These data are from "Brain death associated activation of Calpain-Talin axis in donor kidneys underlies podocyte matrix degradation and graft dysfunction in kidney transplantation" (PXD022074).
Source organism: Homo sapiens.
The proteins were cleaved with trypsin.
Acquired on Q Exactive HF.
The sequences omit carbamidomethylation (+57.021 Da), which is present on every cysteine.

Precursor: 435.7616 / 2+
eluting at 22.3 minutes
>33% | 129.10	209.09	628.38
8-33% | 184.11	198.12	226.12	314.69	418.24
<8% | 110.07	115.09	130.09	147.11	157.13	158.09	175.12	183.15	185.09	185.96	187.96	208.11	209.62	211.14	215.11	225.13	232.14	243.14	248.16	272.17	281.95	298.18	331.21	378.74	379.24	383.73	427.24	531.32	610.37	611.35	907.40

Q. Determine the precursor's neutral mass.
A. Subtract 1.00728 from the m/z and multiply the result by 2: 869.509 Da.

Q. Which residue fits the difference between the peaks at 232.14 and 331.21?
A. Between the peaks lies a gap of 99.07, matching valine (V), for which the residue mass is 99.07.

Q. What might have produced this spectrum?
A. NKPLSVGR - 0.99

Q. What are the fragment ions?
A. 175.12 y1; 232.14 y2; 331.21 y3; 418.24 y4; 531.32 y5; 628.38 y6; 314.69 y6++; 378.74 y7++; 243.14 b2; 158.09 y1-NH3; 215.11 y2-NH3; 610.37 y6-H2O; 611.35 y6-NH3; 225.13 b2-H2O; 226.12 b2-NH3; 427.24 parent-NH3++; 183.15 PL-CO internal; 211.14 PL internal; 298.18 PLS internal